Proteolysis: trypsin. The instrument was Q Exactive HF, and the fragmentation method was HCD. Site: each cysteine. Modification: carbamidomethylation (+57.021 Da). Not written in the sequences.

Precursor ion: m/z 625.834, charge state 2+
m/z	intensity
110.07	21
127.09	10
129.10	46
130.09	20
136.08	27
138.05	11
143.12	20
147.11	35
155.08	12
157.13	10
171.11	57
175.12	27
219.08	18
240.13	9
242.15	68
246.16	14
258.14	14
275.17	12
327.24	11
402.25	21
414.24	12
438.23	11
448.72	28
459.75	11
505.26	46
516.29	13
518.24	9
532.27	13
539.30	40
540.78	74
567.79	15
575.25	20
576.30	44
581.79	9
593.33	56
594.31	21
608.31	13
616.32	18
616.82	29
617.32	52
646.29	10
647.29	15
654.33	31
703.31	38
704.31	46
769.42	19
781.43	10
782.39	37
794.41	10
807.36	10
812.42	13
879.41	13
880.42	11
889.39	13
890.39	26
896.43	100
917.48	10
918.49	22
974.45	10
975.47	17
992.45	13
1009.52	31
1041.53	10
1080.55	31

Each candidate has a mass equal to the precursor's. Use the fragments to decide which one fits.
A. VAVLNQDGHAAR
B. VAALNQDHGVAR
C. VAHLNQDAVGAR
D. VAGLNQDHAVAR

B; VAALNQDHGVAR. Matches among the b and y ions: 6 for A, 15 for B, 7 for C and 6 for D.

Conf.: 99%
Fragment matches: 110.07 is imm(H); 143.12 is a2; 171.11 is b2; 175.12 is y1; 242.15 is b3; 246.16 is y2; 402.25 is y4; 448.72 is y8²⁺; 505.26 is y9²⁺; 532.27 is y10-NH3²⁺; 539.30 is y5; 540.78 is y10²⁺; 567.79 is y11-NH3²⁺; 576.30 is y11²⁺; 617.32 is precursor-NH3²⁺; 654.33 is y6; 782.39 is y7; 879.41 is y8-NH3; 896.43 is y8; 1009.52 is y9; 1080.55 is y10